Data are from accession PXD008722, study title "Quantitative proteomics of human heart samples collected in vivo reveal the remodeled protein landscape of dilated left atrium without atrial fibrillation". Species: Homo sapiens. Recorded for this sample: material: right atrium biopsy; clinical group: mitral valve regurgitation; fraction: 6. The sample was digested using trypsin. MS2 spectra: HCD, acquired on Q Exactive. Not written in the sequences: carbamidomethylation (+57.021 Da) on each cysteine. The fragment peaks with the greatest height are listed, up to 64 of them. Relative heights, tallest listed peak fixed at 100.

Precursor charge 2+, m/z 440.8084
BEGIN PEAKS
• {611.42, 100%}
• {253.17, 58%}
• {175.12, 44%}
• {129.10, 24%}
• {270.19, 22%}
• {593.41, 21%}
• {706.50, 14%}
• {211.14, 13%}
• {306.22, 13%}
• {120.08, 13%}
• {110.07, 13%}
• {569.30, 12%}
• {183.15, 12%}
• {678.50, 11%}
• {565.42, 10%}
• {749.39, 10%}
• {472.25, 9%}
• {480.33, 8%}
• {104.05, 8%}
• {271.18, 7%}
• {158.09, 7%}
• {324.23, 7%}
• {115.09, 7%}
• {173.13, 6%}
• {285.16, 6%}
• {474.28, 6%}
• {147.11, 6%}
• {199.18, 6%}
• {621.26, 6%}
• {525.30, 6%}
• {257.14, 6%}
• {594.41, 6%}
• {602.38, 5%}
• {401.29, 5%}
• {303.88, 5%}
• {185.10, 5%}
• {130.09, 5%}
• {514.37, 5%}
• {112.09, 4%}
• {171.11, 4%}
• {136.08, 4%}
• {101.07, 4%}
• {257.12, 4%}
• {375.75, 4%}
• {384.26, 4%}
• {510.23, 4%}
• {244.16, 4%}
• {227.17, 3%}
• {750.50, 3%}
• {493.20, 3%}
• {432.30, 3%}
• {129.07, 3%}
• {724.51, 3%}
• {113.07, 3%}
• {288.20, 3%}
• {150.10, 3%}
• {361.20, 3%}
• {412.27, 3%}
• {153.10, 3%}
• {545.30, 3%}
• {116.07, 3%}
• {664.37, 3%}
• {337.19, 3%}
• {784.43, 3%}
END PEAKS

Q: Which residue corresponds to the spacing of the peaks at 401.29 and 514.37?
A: The gap equals 113.08 and corresponds to leucine or isoleucine (L/I), which has a residue mass of 113.08.

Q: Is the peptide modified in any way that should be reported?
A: Nope.

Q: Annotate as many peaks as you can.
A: y1 +R 175.12, y2 +L 288.20, y3 +I 401.29, y4 +I 514.37, y5 +P 611.42, y5++ 306.22, y6++ +R 384.26, b2 +LR 270.19, b4 +PI 480.33, b5 +I 593.41, b6 +L 706.50, y1-NH3 158.09, y2-NH3 271.18, y6-NH3 750.50, y6-NH3++ 375.75, b2-NH3 253.17, a5 565.42, a6 678.50, precursor-NH3++ 432.30, internal PI-CO 183.15, internal II-CO 199.18, internal PI 211.14, internal II 227.17, internal PII 324.23, immonium R-NH3 112.09

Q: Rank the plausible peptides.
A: LRPIILR, probability 0.90

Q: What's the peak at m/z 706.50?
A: m/z 706.50 is identified as b6, representing the first 6 residues (LRPIIL), charge 1+.